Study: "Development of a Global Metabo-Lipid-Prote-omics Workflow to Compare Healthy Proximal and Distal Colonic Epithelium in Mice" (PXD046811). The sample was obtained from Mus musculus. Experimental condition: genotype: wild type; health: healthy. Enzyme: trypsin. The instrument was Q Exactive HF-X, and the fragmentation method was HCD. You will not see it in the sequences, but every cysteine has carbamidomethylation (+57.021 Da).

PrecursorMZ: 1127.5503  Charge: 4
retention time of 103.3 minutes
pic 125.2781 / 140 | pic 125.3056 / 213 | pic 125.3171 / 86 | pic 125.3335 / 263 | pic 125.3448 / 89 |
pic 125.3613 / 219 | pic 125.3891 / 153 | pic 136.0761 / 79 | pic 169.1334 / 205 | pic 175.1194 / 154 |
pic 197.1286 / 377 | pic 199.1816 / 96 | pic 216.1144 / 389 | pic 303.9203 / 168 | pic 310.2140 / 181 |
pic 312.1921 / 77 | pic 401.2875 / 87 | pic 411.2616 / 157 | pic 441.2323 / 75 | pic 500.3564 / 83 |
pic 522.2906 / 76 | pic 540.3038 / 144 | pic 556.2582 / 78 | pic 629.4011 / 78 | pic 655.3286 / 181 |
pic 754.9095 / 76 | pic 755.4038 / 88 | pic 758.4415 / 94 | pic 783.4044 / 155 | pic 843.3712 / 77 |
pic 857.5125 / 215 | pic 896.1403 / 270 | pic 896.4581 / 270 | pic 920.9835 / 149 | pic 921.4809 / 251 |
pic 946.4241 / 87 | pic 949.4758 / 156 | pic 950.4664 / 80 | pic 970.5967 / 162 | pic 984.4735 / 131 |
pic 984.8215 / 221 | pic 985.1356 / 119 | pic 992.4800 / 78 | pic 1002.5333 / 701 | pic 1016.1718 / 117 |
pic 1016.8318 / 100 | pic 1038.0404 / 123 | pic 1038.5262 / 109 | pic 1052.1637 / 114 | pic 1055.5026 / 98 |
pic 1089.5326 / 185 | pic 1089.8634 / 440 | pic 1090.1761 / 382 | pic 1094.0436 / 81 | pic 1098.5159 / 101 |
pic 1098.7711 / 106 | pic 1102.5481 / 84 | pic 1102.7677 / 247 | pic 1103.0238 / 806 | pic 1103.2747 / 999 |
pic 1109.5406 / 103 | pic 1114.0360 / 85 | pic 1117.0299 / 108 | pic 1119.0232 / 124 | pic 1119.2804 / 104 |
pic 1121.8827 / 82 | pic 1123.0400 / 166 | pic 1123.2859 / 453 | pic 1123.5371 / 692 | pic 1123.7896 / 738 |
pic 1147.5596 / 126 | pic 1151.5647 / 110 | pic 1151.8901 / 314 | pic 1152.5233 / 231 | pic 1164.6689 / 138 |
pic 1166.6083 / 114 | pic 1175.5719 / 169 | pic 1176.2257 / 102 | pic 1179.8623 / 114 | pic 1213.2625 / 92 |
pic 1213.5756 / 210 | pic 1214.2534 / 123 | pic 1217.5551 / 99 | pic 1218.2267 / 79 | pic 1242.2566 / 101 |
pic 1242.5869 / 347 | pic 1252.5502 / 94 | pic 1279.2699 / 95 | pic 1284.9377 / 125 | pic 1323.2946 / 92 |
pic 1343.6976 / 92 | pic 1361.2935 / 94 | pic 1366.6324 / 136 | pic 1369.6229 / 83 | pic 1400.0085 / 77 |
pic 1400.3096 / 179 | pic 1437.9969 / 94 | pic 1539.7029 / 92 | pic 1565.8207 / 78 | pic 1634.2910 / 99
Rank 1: VPLTEDQSNAWGYAECPKEEQAPPMLGSQEGHLVEEVILR (very high)
Calculated mass: 4506.1472 Da
Precursor error: +5.5 ppm
Matched intensity: 51%
Bond coverage: 27 of 39
From protein: Synaptopodin-2 (Synpo2, Q91YE8)
Protein positions: 140-179
Order taken from the database: V1-P2, G12-Y13, P17-E19, E20-Q21, P23-L26, S28-E30, G31-H32
Peak identities: {"175.1194": "y1", "401.2875": "y3", "500.3564": "y4", "629.4011": "y5", "758.4415": "y6", "857.5125": "y7", "970.5967": "y8", "1164.6689": "y10", "754.9095": "y13^2+", "1565.8207": "y14", "783.4044": "y14^2+", "1002.5333": "y18^2+", "1038.0404": "y19^2+", "1166.6083": "y21^2+", "1343.6976": "y24^2+", "896.1403": "y24^3+", "949.4758": "y25^3+", "992.4800": "y26^3+", "1016.1718": "y27^3+", "1089.5326": "y29^3+", "1151.5647": "y30^3+", "1213.2625": "y32^3+", "1242.2566": "y33^3+", "1284.9377": "y34^3+", "1323.2946": "y35^3+", "1400.0085": "y37^3+", "197.1286": "b2", "310.2140": "b3", "411.2616": "b4", "540.3038": "b5", "655.3286": "b6", "984.4735": "b9", "1055.5026": "b10", "1252.5502": "b22^2+", "1179.8623": "b32^3+", "1217.5551": "b33^3+", "1369.6229": "b37^3+", "522.2906": "b5-18", "169.1334": "a2", "1123.0400": "precursor-18^4+", "1123.2859": "precursor-17^4+", "312.1921": "internal PLT", "441.2323": "internal PLTE", "556.2582": "internal PLTED", "136.0761": "imm(Y)", "1089.8634": "y29^3+ iso1", "1123.5371": "precursor-17^4+ iso1", "1123.7896": "precursor-17^4+ iso2", "1151.8901": "y30^3+ iso1", "1242.5869": "y33^3+ iso1"}